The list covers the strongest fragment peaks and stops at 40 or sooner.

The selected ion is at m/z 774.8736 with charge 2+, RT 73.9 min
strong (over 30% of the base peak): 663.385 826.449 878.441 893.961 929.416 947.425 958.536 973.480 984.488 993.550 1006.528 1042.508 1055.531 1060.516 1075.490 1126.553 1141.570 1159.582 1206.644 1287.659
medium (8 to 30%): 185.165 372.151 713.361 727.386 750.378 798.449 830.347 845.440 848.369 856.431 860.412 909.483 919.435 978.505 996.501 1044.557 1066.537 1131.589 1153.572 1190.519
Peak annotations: a2 (185.165), y4-18 (372.151), b6 (663.385), a7 (798.449), b7 (826.449), b8-64 (909.483), b8 (973.480), b9-18 (1042.508), b9 (1060.516), a10 (1131.589), b10-18 (1141.570), b10 (1159.582), y11-17 (1190.519), b11 (1287.659)
Suggested sequence: LVELAHYM[Oxidation]SVQDGA
P(correct): 0.90
Elemental formula: C67H105N17O23S | Monoisotopic mass: 1547.7290 Da | Bond coverage: 6 of 13 | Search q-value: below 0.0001 | Residues the ladder does not order: L1-H6, D12-A14

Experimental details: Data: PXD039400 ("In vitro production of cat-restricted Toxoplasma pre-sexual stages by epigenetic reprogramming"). The study's record names Homo sapiens and Toxoplasma gondii RH. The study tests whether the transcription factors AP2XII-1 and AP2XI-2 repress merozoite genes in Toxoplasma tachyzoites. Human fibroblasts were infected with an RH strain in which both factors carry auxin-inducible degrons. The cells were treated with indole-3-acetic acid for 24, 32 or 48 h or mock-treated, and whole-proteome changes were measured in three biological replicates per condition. Conditions of this sample: strain: RH AP2XII-1 mAID / AP2XI-2 mAID; material: infected human foreskin fibroblast cells; genotype: AP2XII-1 and AP2XI-2 conditional double knockdown (auxin-inducible degron); treatment: indole-3-acetic acid (AP2 depletion); time: 48 h; medium: DMEM with 10% fetal bovine serum. The protease used was trypsin. Instrument = Q Exactive HF.